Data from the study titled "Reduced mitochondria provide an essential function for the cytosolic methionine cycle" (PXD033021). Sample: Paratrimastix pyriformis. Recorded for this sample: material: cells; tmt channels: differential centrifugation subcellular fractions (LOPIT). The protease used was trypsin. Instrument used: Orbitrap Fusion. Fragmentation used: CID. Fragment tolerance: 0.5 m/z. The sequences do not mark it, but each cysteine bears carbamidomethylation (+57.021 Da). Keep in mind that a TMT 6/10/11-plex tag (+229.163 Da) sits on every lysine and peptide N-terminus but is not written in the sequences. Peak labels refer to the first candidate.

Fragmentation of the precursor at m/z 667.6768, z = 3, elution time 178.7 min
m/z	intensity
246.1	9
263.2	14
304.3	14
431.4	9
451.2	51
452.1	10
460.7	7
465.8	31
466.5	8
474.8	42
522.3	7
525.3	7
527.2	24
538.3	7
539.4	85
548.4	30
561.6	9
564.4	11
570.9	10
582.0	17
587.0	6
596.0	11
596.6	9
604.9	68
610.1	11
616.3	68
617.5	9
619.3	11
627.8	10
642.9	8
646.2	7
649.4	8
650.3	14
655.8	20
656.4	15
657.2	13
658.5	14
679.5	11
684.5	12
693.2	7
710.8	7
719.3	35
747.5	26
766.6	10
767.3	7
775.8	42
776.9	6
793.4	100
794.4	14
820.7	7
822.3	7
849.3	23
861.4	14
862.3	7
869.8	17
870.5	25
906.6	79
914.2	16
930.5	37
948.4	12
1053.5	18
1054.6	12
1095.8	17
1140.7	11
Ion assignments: 304.3 y2; 451.2 y3; 564.4 y4; 679.5 y5; 793.4 y6; 906.6 y7; 1053.5 y8; 1140.7 y9; 570.9 y9^2; 627.8 y10^2; 616.3 b4; 747.5 b5; 861.4 b6; 948.4 b7; 474.8 b7^2; 1095.8 b8; 548.4 b8^2; 604.9 b9^2; 719.3 b11^2; 775.8 b12^2; 914.2 b14^2; 465.8 b7-H2O^2; 539.4 b8-H2O^2; 596.0 b9-H2O^2; 452.1 y3 M+1; 794.4 y6 M+1; 862.3 b6 M+1; 1054.6 y8 M+1
Match: AMAIMNSFINDIFER
Estimated probability: 99%
PTMs: only the fixed ones | Chemical formula: C86[13C]4H142N21[15N]O25S2 | Theoretical neutral mass: 2000.0062 Da | Precursor error: +1.2 ppm | Cleavages seen: 11 of 14 | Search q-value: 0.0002 | From protein: Histone H2B (PAPYR_3997, A0ABQ8UJD0) | Protein positions: 60-74 | Measured neutral mass: 2000.009 Da | Residues the ladder does not order: A1-I4